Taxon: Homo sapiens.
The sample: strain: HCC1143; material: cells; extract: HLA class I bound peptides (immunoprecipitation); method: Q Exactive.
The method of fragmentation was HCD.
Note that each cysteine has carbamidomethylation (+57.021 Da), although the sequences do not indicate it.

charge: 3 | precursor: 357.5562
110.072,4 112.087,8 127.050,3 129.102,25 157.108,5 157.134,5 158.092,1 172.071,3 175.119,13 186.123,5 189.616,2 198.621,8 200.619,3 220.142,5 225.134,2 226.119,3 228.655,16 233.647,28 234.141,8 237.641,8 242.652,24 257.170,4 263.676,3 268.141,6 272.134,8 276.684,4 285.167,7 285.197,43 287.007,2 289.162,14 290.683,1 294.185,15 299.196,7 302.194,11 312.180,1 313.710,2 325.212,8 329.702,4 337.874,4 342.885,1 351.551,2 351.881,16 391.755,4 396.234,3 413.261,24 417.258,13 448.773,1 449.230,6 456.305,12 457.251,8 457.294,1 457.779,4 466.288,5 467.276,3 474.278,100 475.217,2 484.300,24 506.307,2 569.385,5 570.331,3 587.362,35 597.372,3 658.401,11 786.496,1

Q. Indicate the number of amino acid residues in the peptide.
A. Peptide length = 9 residues.

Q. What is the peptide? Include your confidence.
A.
* RQKALGKNR | 0.99

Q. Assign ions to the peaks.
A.
  112.09 immonium R-NH3
  157.11 y1-H2O
  158.09 y1-NH3
  175.12 y1
  186.12 int GK
  198.62 b3-NH3²⁺
  200.62 y3-NH3²⁺
  233.65 b4-H2O²⁺
  234.14 b4-NH3²⁺
  237.64 y4²⁺
  242.65 b4²⁺
  257.17 a2
  268.14 b2-NH3
  272.13 y2-NH3
  285.17 b2
  289.16 y2
  290.68 b5-NH3²⁺
  294.19 y5²⁺
  299.20 b5²⁺
  329.70 y6²⁺
  351.55 precursor-H2O³⁺
  351.88 precursor-NH3³⁺
  391.76 b7²⁺
  396.23 b3-NH3
  413.26 b3
  417.26 y3
  448.77 b8²⁺
  456.31 a4
  457.25 y4-NH3
  457.78 y8²⁺
  466.29 b4-H2O
  467.28 b4-NH3
  474.28 y4
  484.30 b4
  570.33 y5-NH3
  587.36 y5
  658.40 y6
  786.50 y7

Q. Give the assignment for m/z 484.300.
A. m/z 484.300 represents b4, namely the first 4 residues (RQKA), charge 1+.

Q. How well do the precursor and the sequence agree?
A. The calculated m/z equals 357.5562; accordingly, the error equals -0.1 ppm.

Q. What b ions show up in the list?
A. b2, b3, b4, b5, b7 and b8.